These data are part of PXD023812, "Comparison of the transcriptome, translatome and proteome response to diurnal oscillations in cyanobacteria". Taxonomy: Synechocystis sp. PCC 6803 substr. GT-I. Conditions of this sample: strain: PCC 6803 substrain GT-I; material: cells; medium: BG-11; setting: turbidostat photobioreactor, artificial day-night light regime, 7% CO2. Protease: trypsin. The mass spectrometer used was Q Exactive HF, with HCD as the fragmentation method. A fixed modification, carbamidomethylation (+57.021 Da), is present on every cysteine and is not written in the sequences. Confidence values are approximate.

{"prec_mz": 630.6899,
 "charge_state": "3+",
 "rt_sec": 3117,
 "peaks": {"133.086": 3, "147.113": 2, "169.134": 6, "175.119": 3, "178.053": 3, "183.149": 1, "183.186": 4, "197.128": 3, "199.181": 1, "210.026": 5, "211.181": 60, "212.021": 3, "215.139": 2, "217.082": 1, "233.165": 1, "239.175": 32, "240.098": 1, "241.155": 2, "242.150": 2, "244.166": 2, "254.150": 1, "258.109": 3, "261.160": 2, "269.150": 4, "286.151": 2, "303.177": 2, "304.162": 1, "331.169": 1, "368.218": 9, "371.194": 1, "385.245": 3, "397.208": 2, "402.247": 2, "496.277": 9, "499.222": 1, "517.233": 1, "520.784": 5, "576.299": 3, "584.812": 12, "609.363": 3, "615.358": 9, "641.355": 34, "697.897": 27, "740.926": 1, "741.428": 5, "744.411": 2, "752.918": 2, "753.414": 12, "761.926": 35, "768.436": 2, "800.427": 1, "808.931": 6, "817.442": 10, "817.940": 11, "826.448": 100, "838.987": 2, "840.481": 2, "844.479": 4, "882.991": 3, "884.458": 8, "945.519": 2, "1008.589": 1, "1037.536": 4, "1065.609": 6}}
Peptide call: [Delta:H(2)C(2)]-VLEQIIQRPGDNVVAGR
Confidence: 0.80
Other contenders: something unlisted (0.20)
Explained peaks: y15²⁺ 826.448, a2 211.181, y14²⁺ 761.926, y12²⁺ 641.355, b2 239.175, y13²⁺ 697.897, y14-NH3²⁺ 753.414, y11²⁺ 584.812, y15-NH3²⁺ 817.940, y15-H2O²⁺ 817.442, b4 496.277, b3 368.218, y6 615.358, y9 884.458, y10²⁺ 520.784, y1 175.119, y16²⁺ 882.991, b5 609.363, y11-NH3²⁺ 576.299, internal EQ 258.109, y14-H2O²⁺ 752.918, y4 402.247, internal QI 242.150, y3-NH3 286.151, y3 303.177, internal EQ-H2O 240.098, internal LEQ 371.194